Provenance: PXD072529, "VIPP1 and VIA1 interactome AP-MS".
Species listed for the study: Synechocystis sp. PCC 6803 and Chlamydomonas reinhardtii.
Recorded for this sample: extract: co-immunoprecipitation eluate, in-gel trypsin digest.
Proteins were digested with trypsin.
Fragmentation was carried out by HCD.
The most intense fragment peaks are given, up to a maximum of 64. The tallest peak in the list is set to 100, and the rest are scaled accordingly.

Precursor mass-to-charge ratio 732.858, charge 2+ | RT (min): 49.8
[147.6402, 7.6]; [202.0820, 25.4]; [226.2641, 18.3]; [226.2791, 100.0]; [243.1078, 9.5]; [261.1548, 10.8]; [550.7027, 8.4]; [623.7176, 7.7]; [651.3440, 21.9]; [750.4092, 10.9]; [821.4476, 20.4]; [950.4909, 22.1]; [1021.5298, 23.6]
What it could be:
* NSNQAEAVSFGVNK - firm
Modified residues: none; Bonds covered: 7 of 13; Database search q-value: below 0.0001; Measured neutral mass: 1463.701 Da
What each peak is: b_2 (202.0820), internal NQ (243.1078), y_2 (261.1548), y_6 (651.3440), y_7 (750.4092), y_8 (821.4476), y_9 (950.4909), y_10 (1021.5298)